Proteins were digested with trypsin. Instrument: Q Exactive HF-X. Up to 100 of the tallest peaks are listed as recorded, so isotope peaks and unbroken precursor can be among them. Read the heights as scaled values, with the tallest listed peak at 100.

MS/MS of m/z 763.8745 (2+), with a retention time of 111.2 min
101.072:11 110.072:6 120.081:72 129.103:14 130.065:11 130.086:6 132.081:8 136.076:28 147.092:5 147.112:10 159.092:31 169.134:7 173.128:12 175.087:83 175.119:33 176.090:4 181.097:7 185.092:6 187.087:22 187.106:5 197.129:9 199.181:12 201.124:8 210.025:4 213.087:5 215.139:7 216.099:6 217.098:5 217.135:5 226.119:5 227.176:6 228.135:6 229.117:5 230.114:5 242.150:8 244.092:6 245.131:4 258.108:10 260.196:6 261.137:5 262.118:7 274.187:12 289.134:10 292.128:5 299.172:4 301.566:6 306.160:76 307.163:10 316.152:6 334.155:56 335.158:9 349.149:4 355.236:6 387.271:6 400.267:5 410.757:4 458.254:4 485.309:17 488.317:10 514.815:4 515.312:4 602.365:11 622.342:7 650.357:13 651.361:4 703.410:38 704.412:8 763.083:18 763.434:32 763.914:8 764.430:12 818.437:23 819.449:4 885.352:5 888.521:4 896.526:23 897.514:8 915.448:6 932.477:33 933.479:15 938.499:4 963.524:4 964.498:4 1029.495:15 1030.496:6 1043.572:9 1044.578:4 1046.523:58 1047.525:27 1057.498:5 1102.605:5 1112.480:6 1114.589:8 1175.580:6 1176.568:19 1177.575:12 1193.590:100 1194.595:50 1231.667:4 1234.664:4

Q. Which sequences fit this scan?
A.
#1 FWFNNDTNTIVR (very high, 99%)

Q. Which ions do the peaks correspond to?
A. 120.081 [Imm-F], 159.092 [Imm-W], 175.119 [y(1)], 197.129 [internal TI-H2O], 215.139 [internal TI], 216.099 [internal TN], 262.118 [internal FN], 274.187 [y(2)], 306.160 [a(2)], 307.163 [a(2) iso1], 334.155 [b(2)], 335.158 [b(2) iso1], 387.271 [y(3)], 488.317 [y(4)], 602.365 [y(5)], 703.410 [y(6)], 704.412 [y(6) iso1], 818.437 [y(7)], 915.448 [y(8)-NH3], 932.477 [y(8)], 933.479 [y(8) iso1], 1029.495 [y(9)-NH3], 1030.496 [y(9)-NH3 iso1], 1046.523 [y(9)], 1047.525 [y(9) iso1], 1175.580 [y(10)-H2O], 1176.568 [y(10)-NH3], 1177.575 [y(10)-NH3 iso1], 1193.590 [y(10)], 1194.595 [y(10) iso1]

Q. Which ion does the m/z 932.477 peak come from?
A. It is y(8) at m/z 932.477: the last 8 residues (NDTNTIVR), charge 1+.

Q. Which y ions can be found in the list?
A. y1, y2, y3, y4, y5, y6, y7, y8, y9 and y10.